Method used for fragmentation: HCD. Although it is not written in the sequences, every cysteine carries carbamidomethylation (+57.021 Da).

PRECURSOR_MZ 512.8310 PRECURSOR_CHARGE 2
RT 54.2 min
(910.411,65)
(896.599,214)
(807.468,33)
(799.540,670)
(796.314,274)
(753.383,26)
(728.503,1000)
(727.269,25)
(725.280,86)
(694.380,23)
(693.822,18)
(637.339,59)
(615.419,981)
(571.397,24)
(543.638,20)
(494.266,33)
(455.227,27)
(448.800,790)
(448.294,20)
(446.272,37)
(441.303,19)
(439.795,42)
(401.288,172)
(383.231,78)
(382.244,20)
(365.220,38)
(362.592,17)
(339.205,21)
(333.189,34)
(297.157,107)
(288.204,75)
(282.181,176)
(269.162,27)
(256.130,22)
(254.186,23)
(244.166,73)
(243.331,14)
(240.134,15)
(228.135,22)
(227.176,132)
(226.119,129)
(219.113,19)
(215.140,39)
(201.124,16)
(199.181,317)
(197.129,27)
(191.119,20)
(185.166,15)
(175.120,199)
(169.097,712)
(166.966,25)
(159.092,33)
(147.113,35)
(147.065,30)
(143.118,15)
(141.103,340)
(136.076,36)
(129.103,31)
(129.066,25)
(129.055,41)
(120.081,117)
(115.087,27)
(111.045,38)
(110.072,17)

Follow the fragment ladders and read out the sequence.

The precursor at m/z 512.8310, charge 2+, has a neutral mass of 1023.647 Da.

The y series is read from the C-terminus and starts from water plus a proton (19.018):
y1 175.120: +156.102 = R
y2 288.204: +113.084 = L/I
y3 401.288: +113.084 = L/I
y5 615.419: +214.131 = a gap (could be L/I + T, in either order)
y6 728.503: +113.084 = L/I
y7 799.540: +71.037 = A
y8 896.599: +97.059 = P
The whole peptide (MH+) lies 128.06 above the last y ion, matching a gap (could be Q, or A + G, in either order)

b series (read from the N-terminus; start 1.007, a proton):
b(n) 129.066: +128.059 = a gap (could be Q, or A + G, in either order)
b(n) 226.119: +97.053 = P
b(n) 297.157: +71.038 = A

From these steps alone: (128.059 Da)PAL(214.131 Da)LLR. Each L may be isoleucine.

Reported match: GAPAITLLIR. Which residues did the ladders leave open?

GA weighs 128.059, for the gap of 128.059.
TL weighs 214.132, for the gap of 214.131.
Whole peptide: calculated 1023.644 Da, measured 1023.647.

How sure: 99%
Peak assignments: 129.066 (b2) | 141.103 (internal AP-CO) | 169.097 (internal AP) | 175.120 (y1) | 197.129 (internal IT-H2O) | 199.181 (internal LL-CO) | 215.140 (internal IT) | 226.119 (b3) | 227.176 (internal LL) | 240.134 (internal APA) | 269.162 (a4) | 282.181 (internal PAI) | 288.204 (y2) | 297.157 (b4) | 383.231 (internal PAIT) | 401.288 (y3) | 439.795 (y8-H2O(2+)) | 448.800 (y8(2+)) | 615.419 (y5) | 728.503 (y6) | 799.540 (y7) | 896.599 (y8)